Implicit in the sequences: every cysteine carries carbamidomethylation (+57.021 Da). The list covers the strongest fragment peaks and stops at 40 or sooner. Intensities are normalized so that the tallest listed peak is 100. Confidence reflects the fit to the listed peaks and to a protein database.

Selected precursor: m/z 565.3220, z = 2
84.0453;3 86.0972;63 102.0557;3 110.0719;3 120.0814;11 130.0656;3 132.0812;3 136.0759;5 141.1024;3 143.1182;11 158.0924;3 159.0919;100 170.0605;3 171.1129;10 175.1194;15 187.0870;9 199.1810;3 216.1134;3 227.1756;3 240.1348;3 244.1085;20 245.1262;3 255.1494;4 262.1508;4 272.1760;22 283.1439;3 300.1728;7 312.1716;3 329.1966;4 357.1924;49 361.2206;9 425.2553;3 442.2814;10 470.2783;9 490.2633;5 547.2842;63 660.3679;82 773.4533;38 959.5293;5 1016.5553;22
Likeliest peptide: IGWILGEVSR
Confidence: 99%
Backbone bonds with an ion: 9 of 9
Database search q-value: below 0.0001
Protein match: DNA-binding protein (Pden_2263, A1B4B1)
Position in protein: 114-123
Species: Paracoccus denitrificans
Precursor neutral mass: 1128.629 Da
Stretches of unproven order: none
Fragment ions:
ion	m/z
W immonium	159.0919
y6	660.3679
L/I immonium	86.0972
y5	547.2842
b3	357.1924
y7	773.4533
y9	1016.5553
int. WI-28	272.1760
int. GW	244.1085
y1	175.1194
a2	143.1182
a4	442.2814
b2	171.1129
y3	361.2206
b4	470.2783
int. WI	300.1728
y8	959.5293
y4	490.2633
y2	262.1508
a3	329.1966
int. IL	227.1756
int. GW-28	216.1134
int. IL-28	199.1810
E-18 immonium	84.0453
y2-17	245.1262
y1-17	158.0924
E immonium	102.0557

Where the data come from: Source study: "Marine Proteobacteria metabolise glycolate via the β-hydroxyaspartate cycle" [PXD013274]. The sample was sourced from Paracoccus denitrificans PD1222. Sample conditions: strain: PD1222; material: cells; time: mid-exponential phase; extract: SDS lysate, tryptic peptides (SP3). enzyme=trypsin. Spectra were acquired on Q Exactive.